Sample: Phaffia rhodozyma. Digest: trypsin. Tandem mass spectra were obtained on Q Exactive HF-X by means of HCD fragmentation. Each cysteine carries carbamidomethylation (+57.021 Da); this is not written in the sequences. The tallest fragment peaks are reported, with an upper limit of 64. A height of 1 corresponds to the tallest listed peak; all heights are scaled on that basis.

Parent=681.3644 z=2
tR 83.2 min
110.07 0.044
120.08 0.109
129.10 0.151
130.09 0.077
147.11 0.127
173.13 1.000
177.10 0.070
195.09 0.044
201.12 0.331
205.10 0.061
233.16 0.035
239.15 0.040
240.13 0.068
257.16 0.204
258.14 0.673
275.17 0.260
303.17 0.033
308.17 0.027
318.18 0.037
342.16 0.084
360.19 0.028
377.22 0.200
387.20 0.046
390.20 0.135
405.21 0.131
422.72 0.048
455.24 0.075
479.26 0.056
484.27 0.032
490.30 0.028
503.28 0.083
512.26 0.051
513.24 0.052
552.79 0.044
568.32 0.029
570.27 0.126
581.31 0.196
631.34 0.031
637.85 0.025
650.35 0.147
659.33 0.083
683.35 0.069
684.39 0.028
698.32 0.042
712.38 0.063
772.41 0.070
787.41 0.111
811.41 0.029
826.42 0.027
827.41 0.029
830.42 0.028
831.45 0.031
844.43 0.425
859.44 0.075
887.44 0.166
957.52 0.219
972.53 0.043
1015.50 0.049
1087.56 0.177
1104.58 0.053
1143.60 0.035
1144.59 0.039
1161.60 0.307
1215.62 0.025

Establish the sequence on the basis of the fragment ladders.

The precursor's neutral mass is 1360.714 Da, given m/z 681.3644 and charge 2+.

y ions: C-terminus first, starting mass water plus a proton (19.018):
y1 147.11: +128.09 = K
y2 275.17: +128.06 = Q
y3 390.20: +115.03 = D
y4 503.28: +113.08 = L/I
y5 650.35: +147.07 = F
y6 787.41: +137.06 = H
y7 844.43: +57.02 = G
y8 957.52: +113.09 = L/I
y9 1104.58: +147.06 = F
y10 1161.60: +57.02 = G
Mass difference, last y ion to MH+: 200.12 = possibly L/I + S, or T + V (order not shown)

Beginning at a proton (1.007), read the b ions from the N-terminus:
b2 201.12: +200.11 = possibly L/I + S, or T + V (order not shown)
b3 258.14: +57.02 = G
b4 405.21: +147.07 = F
b? 712.38: +307.17 = unidentified residues
b? 859.44: +147.06 = F
b? 972.53: +113.09 = L/I
b? 1087.56: +115.03 = D
b? 1215.62: +128.06 = Q
What remains between the final b ion and the whole peptide (MH+, less water)? 128.09 = K

What the steps support is {200.11}GFLGHFLDQK; they leave the rest open. Read L as L or I.

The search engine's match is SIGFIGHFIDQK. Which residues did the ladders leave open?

200.11: SI, 200.116 by calculation
Total: 1360.714 Da calculated, 1360.714 Da from the precursor.

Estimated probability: 0.99
Matched peaks: 147.11 [y1], 275.17 [y2], 390.20 [y3], 503.28 [y4], 650.35 [y5], 787.41 [y6], 844.43 [y7], 422.72 [y7(2+)], 957.52 [y8], 479.26 [y8(2+)], 1104.58 [y9], 552.79 [y9(2+)], 1161.60 [y10], 581.31 [y10(2+)], 637.85 [y11(2+)], 201.12 [b2], 258.14 [b3], 405.21 [b4], 712.38 [b7], 859.44 [b8], 972.53 [b9], 1087.56 [b10], 1215.62 [b11], 129.10 [y1-18], 130.09 [y1-17], 257.16 [y2-18], 826.42 [y7-18], 827.41 [y7-17], 1143.60 [y10-18], 1144.59 [y10-17], 240.13 [b3-18], 387.20 [b4-18], 173.13 [a2], 377.22 [a4], 831.45 [a8], 177.10 [int GF-28], 195.09 [int GH], 205.10 [int GF], 308.17 [int IGH], 318.18 [int IGF], 342.16 [int GHF], 455.24 [int FIGH], 513.24 [int HFID], 110.07 [immonium H], 120.08 [immonium F]